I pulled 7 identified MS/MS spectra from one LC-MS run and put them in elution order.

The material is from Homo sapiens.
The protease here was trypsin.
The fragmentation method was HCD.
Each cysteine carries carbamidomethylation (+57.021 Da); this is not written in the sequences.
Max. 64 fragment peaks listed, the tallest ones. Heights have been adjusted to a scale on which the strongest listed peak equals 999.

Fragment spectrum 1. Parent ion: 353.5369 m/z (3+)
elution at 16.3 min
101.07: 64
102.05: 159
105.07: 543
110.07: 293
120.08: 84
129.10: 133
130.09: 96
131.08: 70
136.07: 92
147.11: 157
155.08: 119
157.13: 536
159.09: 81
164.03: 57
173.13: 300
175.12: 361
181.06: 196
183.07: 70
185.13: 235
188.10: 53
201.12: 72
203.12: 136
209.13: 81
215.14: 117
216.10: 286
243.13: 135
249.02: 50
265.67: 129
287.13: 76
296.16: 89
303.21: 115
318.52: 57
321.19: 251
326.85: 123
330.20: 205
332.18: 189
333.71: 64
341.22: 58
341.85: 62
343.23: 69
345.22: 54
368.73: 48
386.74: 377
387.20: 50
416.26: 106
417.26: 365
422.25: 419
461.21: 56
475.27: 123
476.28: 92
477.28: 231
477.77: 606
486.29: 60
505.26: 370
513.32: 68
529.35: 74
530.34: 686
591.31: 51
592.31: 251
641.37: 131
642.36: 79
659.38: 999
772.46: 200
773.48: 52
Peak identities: 175.12 = y1 +R; 303.21 = y2 +K; 417.26 = y3 +N; 209.13 = y3++; 530.34 = y4 +L; 265.67 = y4++; 659.38 = y5 +E; 330.20 = y5++; 772.46 = y6 +L; 386.74 = y6++; 422.25 = y7++ +A; 486.29 = y8++ +Q; 216.10 = b2 +SQ; 287.13 = b3 +A; 513.32 = y4-NH3; 641.37 = y5-H2O; 642.36 = y5-NH3; 321.19 = y5-H2O++; 477.28 = y8-H2O++; 477.77 = y8-NH3++; 188.10 = a2; 157.13 = int AL-CO; 185.13 = int AL; 215.14 = int LE-CO; 243.13 = int LE; 101.07 = immonium Q; 102.05 = immonium E
Possible peptides: {"SQALELNKR": 0.99}
Precursor mass error: +0.8 ppm
Cleavages seen: 8 of 8
Stretches of unproven order: none

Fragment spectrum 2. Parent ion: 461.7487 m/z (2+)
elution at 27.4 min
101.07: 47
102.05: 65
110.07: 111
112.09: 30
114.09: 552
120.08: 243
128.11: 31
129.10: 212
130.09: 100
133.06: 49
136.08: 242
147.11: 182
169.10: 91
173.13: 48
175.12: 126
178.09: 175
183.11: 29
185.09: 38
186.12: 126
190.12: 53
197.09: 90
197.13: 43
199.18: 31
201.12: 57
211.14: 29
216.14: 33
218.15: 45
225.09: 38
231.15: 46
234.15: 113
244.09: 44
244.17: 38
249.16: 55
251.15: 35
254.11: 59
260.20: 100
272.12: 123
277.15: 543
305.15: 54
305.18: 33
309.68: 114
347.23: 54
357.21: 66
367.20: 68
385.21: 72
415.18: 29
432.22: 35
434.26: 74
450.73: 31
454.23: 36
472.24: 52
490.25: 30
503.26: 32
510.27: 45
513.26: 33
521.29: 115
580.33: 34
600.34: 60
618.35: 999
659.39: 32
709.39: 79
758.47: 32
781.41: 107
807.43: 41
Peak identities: 147.11 = y1 +K; 234.15 = y2 +S; 347.23 = y3 +L; 434.26 = y4 +S; 521.29 = y5 +S; 618.35 = y6 +P; 309.68 = y6++; 781.41 = y7 +Y; 305.15 = b2 +[+42.0106]-VY; 129.10 = y1-H2O; 130.09 = y1-NH3; 216.14 = y2-H2O; 600.34 = y6-H2O; 114.09 = a1; 277.15 = a2; 173.13 = int SL-CO; 183.11 = int SL-H2O; 185.09 = int PS; 201.12 = int SL; 254.11 = int PSS-H2O; 272.12 = int PSS; 385.21 = int PSSL; 472.24 = int PSSLS; 136.08 = immonium Y
Possible peptides: {"[+42.0106]-VYPSSLSK": 0.99}
Precursor mass error: +2.3 ppm
Cleavages seen: 7 of 7
Stretches of unproven order: none

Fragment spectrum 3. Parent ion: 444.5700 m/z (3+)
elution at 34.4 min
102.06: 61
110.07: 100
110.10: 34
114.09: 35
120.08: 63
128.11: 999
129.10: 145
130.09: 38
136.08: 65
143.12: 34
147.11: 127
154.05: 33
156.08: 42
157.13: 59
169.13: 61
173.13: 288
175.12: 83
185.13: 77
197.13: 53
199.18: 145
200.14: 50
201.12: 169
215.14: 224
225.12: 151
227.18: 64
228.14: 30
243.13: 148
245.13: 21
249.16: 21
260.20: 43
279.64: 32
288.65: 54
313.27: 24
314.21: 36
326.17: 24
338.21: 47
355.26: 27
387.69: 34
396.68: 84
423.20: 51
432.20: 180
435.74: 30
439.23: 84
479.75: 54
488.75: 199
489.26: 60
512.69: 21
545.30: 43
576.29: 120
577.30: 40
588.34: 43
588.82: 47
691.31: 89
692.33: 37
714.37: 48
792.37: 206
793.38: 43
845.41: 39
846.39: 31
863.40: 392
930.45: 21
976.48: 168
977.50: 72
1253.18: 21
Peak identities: 175.12 = y1 +R; 439.23 = y3 +TY; 576.29 = y4 +H; 288.65 = y4++; 691.31 = y5 +D; 792.37 = y6 +T; 396.68 = y6++; 863.40 = y7 +A; 432.20 = y7++; 976.48 = y8 +I; 488.75 = y8++; 545.30 = y9++ +I; 243.13 = b2 +[+42.0106]-LS; 279.64 = y4-H2O++; 387.69 = y6-H2O++; 423.20 = y7-H2O++; 479.75 = y8-H2O++; 225.12 = b2-H2O; 338.21 = b3-H2O; 128.11 = a1; 215.14 = a2; 157.13 = int IA-CO; 173.13 = int SI-CO; 185.13 = int IA; 199.18 = int II-CO; 201.12 = int SI; 227.18 = int II; 314.21 = int SII; 110.07 = immonium H; 136.08 = immonium Y
Possible peptides: {"[+42.0106]-LSIIATDHTYR": 0.99}
Precursor mass error: +0.0 ppm
Cleavages seen: 8 of 10
Stretches of unproven order: L1-S2, T9-Y10

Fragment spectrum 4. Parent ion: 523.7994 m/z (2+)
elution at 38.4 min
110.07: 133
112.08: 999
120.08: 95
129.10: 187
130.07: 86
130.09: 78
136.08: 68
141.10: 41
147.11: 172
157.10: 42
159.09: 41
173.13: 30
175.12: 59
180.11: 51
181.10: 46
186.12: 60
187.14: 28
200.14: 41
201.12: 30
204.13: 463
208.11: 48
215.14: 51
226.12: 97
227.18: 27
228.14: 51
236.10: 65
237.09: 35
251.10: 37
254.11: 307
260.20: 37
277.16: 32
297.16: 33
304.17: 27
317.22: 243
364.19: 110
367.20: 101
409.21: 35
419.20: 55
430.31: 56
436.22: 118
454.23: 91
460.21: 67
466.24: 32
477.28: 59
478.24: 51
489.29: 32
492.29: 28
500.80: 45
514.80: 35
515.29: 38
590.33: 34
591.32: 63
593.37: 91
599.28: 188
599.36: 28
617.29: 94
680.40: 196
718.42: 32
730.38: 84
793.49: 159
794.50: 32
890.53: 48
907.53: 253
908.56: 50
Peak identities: 147.11 = y1 +K; 204.13 = y2 +G; 317.22 = y3 +I; 430.31 = y4 +I; 593.37 = y5 +Y; 680.40 = y6 +S; 793.49 = y7 +L; 907.53 = y8 +N; 254.11 = b2 +[+42.0106]-PN; 367.20 = b3 +L; 454.23 = b4 +S; 617.29 = b5 +Y; 730.38 = b6 +I; 129.10 = y1-H2O; 130.09 = y1-NH3; 186.12 = y2-H2O; 236.10 = b2-H2O; 237.09 = b2-NH3; 436.22 = b4-H2O; 599.28 = b5-H2O; 112.08 = a1; 226.12 = a2; 514.80 = precursor-H2O++; 515.29 = precursor-NH3++; 173.13 = int LS-CO; 200.14 = int NL-CO; 201.12 = int LS; 227.18 = int II; 228.14 = int NL; 251.10 = int SY; 277.16 = int YI; 364.19 = int LSY; 136.08 = immonium Y
Possible peptides: {"[+42.0106]-PNLSYIIGK": 0.99}
Precursor mass error: +3.3 ppm
Cleavages seen: 8 of 8
Stretches of unproven order: none

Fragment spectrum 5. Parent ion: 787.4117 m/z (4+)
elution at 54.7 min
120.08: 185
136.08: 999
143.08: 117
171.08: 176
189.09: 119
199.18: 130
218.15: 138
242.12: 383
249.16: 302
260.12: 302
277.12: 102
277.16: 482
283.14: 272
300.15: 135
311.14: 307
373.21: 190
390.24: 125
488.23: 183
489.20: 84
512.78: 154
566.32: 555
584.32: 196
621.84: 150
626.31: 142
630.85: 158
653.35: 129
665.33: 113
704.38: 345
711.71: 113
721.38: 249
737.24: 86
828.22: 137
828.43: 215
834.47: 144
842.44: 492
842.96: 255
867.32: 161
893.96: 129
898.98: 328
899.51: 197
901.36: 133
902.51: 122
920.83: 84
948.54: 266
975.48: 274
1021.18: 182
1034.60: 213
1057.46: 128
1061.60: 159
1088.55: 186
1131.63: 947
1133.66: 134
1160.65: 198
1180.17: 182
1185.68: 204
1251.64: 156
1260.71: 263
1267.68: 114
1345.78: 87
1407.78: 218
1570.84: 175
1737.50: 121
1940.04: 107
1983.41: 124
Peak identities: 218.15 = y2 +AK; 584.32 = y5 +THQ; 721.38 = y6 +H; 834.47 = y7 +L; 1131.63 = y10 +PSI; 566.32 = y10++; 630.85 = y11++ +E; 704.38 = y12++ +F; 842.44 = y14++ +LY; 898.98 = y15++ +I; 189.09 = b2 +ST; 260.12 = b3 +A; 373.21 = b4 +L; 828.43 = b9; 975.48 = b10 +M[+15.9949]; 1088.55 = b11 +L; 621.84 = y11-H2O++; 171.08 = b2-H2O; 242.12 = b3-H2O; 143.08 = int AA; 249.16 = int LY-CO; 277.12 = int FE; 277.16 = int LY; 283.14 = int YF-CO; 311.14 = int YF; 390.24 = int ILY; 120.08 = immonium F; 136.08 = immonium Y
Possible peptides: {"STALANQAAM[+15.9949]LYVILYFEPSILHTHQAK": 0.99}
Precursor mass error: -3.0 ppm
Cleavages seen: 15 of 27
Stretches of unproven order: S1-T2, A5-A9, Y12-V13, L15-Y16, P19-I21, T24-Q26, A27-K28

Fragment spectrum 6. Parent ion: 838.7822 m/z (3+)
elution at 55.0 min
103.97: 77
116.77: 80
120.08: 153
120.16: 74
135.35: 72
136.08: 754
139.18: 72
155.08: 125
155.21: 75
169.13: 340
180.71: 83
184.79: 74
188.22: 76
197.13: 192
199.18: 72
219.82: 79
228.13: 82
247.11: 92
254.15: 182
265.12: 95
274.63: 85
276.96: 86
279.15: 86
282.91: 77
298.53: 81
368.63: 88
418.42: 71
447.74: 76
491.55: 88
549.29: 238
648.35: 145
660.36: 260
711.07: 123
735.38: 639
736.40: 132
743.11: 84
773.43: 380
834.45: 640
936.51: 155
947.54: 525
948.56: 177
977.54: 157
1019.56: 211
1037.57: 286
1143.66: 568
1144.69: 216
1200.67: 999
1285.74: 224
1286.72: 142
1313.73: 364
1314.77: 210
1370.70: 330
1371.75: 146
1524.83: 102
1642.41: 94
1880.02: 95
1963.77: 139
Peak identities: 549.29 = y4; 648.35 = y5 +V; 735.38 = y6 +S; 834.45 = y7 +V; 947.54 = y8 +L; 1143.66 = y10 +PV; 1200.67 = y11 +G; 1313.73 = y12 +I; 660.36 = b5; 773.43 = b6 +I; 1370.70 = b11; 155.08 = int GP; 169.13 = int PV-CO; 197.13 = int PV; 228.13 = int NL; 254.15 = int GPV; 265.12 = int YT; 120.08 = immonium F; 136.08 = immonium Y
Possible peptides: {"FRENLIYTYIGPVLVSVNPYR selected as M+1": 0.90}
Cleavages seen: 10 of 20
Stretches of unproven order: F1-L5, Y7-Y9, P12-V13, N18-R21

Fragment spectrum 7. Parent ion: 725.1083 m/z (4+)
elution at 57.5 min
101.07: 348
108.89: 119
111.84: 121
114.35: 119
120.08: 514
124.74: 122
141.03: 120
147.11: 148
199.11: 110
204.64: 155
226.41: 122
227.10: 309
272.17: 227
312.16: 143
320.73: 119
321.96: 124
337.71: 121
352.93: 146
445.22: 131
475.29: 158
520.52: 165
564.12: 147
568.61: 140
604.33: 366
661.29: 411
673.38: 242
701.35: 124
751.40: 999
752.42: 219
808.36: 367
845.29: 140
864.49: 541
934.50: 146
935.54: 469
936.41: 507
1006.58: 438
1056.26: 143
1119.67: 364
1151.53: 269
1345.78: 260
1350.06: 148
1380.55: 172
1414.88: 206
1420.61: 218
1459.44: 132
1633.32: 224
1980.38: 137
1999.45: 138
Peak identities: 147.11 = y1 +K; 475.29 = y4 +SIQ; 604.33 = y5 +E; 751.40 = y6 +F; 864.49 = y7 +I; 935.54 = y8 +A; 1006.58 = y9 +A; 1119.67 = y10 +L; 673.38 = y12++ +PE; 445.22 = b4; 661.29 = b6 +SE; 808.36 = b7 +F; 936.41 = b8 +Q; 1151.53 = b10 +SQ; 101.07 = immonium Q; 120.08 = immonium F
Possible peptides: {"SPLM[+15.9949]SEFQSQISSNPELAAIFESIQK": 0.90}
Precursor mass error: -4.3 ppm
Cleavages seen: 14 of 25
Stretches of unproven order: S1-M4, S5-E6, S9-Q10, I11-N14, P15-E16, S23-Q25